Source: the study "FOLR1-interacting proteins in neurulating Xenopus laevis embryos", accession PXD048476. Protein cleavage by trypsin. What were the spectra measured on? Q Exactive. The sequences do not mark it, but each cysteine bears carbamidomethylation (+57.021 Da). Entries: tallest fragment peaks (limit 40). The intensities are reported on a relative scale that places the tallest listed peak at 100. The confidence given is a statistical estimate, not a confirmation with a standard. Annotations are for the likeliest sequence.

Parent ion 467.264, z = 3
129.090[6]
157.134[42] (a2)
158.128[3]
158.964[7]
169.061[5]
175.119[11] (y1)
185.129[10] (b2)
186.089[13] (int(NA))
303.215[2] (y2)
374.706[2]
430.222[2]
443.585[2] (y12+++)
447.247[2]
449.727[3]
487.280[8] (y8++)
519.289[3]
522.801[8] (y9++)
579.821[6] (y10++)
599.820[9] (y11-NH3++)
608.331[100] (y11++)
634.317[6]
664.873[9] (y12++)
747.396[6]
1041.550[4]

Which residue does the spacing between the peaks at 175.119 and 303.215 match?
The gap amounts to 128.096; the matching residue is lysine (K) at residue mass 128.095.

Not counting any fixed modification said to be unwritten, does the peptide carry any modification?
No, nothing to report.

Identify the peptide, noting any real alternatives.
  ALGNAGQRESIKR - confident